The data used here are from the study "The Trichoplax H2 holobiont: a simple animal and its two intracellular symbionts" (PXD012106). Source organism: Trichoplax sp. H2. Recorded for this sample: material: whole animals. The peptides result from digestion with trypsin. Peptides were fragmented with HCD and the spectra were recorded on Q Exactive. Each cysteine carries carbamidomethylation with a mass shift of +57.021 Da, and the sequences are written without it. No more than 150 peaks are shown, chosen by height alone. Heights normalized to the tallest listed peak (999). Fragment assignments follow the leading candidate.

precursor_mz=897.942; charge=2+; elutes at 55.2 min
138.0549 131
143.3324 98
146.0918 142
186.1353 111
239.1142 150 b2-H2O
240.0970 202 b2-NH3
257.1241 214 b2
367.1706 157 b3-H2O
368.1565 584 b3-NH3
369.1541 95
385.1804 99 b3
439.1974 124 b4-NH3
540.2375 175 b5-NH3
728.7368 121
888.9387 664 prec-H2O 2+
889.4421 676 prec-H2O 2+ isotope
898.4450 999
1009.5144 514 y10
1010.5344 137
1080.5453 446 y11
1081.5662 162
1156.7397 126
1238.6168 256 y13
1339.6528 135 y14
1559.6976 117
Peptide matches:
1. QQQATSAASSASSTQTIK, probable
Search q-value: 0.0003
Protein: RNA cytidine acetyltransferase (TRIADDRAFT_20052, B3RLU6)
Residues: 443-460